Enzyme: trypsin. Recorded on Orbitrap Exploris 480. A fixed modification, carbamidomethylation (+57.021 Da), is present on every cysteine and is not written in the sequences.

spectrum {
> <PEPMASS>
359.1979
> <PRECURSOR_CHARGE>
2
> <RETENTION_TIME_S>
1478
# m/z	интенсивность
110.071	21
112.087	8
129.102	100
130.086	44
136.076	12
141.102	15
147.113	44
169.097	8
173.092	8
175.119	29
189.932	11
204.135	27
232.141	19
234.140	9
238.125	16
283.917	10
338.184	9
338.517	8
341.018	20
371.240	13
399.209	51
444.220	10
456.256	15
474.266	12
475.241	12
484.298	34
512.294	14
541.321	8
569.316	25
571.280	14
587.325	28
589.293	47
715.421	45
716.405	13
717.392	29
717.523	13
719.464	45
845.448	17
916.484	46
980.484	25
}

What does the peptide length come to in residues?
Residue count: 7.

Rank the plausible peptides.
KAGQEGK
Match confidence: fairly high, 90%
Alternatives: none found

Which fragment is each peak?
[(129.102, "y1-H2O+"), (130.086, "y1-NH3+"), (147.113, "y1+"), (204.135, "y2+"), (571.280, "b6+"), (589.293, "y6+"), (717.392, "p+")]

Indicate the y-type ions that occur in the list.
y1, y2 and y6.

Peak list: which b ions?
b6.

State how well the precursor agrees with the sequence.
m/z (calc) = 359.1981; error = -0.6 ppm.

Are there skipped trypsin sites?
No cut occurred after K1, so the count is 1.